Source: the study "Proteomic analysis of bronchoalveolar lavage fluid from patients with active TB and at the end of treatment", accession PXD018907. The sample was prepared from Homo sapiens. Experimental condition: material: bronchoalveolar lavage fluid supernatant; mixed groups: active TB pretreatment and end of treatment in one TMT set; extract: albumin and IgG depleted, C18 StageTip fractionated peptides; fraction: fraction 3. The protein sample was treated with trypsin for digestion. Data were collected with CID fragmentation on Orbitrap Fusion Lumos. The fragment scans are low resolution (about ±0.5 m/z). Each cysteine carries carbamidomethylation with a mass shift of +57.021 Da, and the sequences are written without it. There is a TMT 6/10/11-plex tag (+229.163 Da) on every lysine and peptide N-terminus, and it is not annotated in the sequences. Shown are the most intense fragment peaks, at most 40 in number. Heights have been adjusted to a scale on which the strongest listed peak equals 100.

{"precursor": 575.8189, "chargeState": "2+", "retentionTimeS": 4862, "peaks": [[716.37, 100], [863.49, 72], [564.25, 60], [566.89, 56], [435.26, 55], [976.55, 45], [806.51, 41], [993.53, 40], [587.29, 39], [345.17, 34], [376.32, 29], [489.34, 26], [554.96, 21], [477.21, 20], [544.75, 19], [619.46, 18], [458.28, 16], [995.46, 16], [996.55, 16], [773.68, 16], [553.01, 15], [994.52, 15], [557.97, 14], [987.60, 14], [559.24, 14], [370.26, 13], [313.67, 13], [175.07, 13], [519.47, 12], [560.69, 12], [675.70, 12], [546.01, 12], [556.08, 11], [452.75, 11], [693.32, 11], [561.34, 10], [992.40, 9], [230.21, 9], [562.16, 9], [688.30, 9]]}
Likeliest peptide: DLEEFLR
Certainty: 99%
Modified residues: only the fixed ones
Elemental formula: C49[13C]4H84N11[15N]O16
Calculated mass: 1149.6233 Da
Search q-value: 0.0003
Measured neutral mass: 1149.623 Da
Peptide ends: one end was not made by the enzyme
Stretches of unproven order: none
Annotation: 175.07 [y1]; 435.26 [y3]; 564.25 [y4]; 693.32 [y5]; 806.51 [y6]; 345.17 [b1]; 458.28 [b2]; 587.29 [b3]; 716.37 [b4]; 863.49 [b5]; 976.55 [b6]; 559.24 [a3]; 566.89 [p-H2O²⁺]